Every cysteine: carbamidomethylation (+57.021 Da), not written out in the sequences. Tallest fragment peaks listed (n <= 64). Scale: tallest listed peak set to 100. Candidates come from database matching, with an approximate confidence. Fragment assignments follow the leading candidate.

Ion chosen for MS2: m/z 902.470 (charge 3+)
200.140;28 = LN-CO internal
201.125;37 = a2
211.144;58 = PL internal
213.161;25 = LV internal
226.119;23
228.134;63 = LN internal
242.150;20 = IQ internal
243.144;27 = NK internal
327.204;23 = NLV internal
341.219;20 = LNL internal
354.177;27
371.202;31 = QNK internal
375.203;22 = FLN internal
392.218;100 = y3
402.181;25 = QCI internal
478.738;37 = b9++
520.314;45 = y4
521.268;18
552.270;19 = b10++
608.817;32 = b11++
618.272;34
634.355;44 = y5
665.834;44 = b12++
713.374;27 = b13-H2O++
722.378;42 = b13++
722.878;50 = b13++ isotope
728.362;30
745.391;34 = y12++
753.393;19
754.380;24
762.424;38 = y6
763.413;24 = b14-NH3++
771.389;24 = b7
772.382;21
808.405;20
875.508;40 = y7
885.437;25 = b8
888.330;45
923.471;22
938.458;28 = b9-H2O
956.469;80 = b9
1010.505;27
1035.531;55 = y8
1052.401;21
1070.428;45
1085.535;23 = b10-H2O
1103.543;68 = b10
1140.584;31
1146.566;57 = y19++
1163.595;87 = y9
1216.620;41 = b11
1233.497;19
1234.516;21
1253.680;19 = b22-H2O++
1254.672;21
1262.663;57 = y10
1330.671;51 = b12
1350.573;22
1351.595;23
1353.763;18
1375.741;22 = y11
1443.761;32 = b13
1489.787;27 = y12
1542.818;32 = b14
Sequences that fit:
#1 EVKGDLENAFLNLVQCIQNKPLY: 99%
Chemical formula: C121H193N31O37S
Calculated monoisotopic mass: 2704.3894 Da
Backbone bonds with an ion: 15 of 22
Source protein: Annexin A2 (ANXA2, P07355)
Protein positions: 247-269
Precursor neutral mass: 2704.388 Da
Order taken from the database: E1-G4, D5-E7, P21-Y23

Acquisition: The sample material stems from Homo sapiens. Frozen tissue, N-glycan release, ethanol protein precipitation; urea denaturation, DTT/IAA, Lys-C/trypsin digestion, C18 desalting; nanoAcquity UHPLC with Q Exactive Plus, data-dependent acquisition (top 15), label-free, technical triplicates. The sample: material: lung tissue; clinical group: lung adenocarcinoma tumor; method: nanoLC-MS/MS, Q Exactive Plus, data-dependent, label-free. Ions fragmented via HCD.